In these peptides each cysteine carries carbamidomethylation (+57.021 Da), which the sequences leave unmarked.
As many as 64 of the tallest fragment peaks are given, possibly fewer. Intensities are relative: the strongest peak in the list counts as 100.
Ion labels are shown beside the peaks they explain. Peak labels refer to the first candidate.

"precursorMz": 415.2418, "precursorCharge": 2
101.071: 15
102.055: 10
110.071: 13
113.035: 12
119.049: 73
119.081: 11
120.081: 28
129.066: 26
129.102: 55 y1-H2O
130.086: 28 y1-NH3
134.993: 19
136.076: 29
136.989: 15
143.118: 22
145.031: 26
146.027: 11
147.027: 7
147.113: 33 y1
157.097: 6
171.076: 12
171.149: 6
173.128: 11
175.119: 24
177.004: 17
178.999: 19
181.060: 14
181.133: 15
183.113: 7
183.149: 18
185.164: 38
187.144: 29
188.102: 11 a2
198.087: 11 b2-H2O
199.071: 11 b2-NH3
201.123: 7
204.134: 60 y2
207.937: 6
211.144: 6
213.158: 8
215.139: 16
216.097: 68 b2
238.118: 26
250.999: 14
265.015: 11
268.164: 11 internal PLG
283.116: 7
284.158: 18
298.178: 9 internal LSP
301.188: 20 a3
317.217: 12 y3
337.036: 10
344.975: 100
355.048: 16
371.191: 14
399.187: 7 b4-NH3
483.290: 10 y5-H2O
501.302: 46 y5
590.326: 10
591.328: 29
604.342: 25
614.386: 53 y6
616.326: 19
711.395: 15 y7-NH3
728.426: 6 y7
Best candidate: TNLSPLGK
Conf.: 99%
Modified residues: none | Precursor error: -1.8 ppm | Matched intensity: 35% | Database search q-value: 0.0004 | Protein's organism: Dictyostelium discoideum | Stretches of unproven order: S4-P5

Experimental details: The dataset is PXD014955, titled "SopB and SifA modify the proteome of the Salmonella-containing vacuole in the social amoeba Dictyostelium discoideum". The study covers Dictyostelium discoideum and Salmonella enterica subsp. enterica serovar Typhimurium str. 14028S. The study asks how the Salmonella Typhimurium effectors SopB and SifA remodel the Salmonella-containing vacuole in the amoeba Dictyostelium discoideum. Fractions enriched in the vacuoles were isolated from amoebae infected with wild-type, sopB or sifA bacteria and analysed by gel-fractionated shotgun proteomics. Conditions of this sample: fraction: gel slice 3. The enzyme used for digestion was trypsin. Mass spectrometer Q Exactive, fragmentation HCD.